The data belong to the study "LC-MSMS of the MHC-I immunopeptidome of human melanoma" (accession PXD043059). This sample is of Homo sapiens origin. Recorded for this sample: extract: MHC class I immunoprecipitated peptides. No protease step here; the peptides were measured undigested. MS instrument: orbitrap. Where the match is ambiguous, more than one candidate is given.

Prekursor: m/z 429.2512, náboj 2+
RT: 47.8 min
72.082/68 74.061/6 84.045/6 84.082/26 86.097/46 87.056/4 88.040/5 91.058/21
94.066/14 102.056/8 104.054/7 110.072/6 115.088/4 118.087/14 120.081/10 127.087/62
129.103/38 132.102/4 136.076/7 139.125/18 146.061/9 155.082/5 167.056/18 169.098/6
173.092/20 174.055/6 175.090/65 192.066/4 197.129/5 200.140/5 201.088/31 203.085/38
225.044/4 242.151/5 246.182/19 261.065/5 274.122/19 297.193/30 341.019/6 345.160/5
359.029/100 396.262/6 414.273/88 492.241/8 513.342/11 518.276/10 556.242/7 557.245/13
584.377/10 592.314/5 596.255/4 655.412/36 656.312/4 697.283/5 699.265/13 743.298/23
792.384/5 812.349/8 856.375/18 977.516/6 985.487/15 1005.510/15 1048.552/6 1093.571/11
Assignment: AMAAVPAKV 99%
Chemical formula: C38H68N10O10S
Share of listed intensity explained: 40%
Bonds covered: 6 of 8
From protein: Protein diaphanous homolog 1 (DIAPH1, O60610)
Assignments:
414.273,y4
72.082,immonium V
175.090,a2
203.085,b2
655.412,y7
297.193,internal PAK
84.082,immonium K-NH3
274.122,b3
246.182,y2
118.087,y1
513.342,y5
584.377,y6
104.054,immonium M
396.262,y4-H2O
345.160,b4
242.151,internal AAV